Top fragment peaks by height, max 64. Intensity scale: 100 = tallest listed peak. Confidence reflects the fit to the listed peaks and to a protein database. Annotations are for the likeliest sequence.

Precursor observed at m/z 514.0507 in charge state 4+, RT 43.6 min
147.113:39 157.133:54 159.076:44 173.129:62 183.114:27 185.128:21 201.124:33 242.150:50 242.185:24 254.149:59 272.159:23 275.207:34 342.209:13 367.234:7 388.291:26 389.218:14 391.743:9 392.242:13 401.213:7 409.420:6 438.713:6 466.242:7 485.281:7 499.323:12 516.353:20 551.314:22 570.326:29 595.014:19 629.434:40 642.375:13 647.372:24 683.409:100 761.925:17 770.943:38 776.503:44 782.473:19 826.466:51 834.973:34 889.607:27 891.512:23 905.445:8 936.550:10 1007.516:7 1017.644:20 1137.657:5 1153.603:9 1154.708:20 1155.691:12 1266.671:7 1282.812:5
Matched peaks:
147.113: y1
275.207: y2
388.291: y3
516.353: y4
629.434: y5
776.503: y6
1017.644: y8
1154.708: y9
1282.812: y10
770.943: y12²⁺
834.973: y13²⁺
891.512: y14²⁺
647.372: y16³⁺
201.124: b2
272.159: b3
499.323: y4-NH3
1137.657: y9-NH3
826.466: y13-NH3²⁺
183.114: b2-H2O
254.149: b3-H2O
367.234: b4-H2O
173.129: a2
157.133: internal AL-CO
159.076: internal SA
185.128: internal AL
242.150: internal LQ
242.185: internal LK
389.218: internal QLF
Proposed sequence: LSALQEEKHQLFLQLKK
P(correct): 99%
Mods: none | Elemental formula: C94H157N25O26 | Theoretical neutral mass: 2052.1732 Da | Mass error: +0.3 ppm | Share of listed intensity explained: 70% | Backbone bonds with an ion: 14 of 16 | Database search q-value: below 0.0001 | Source protein: G protein pathway suppressor 2 (Gps2, Q921N8) | Position in protein: 76-92

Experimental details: Sample: Mus musculus. Sample conditions: material: nuclear extract; extract: GFP-trap immunoprecipitate. The digest was prepared with trypsin. Spectra from Q Exactive HF-X, fragmentation method HCD.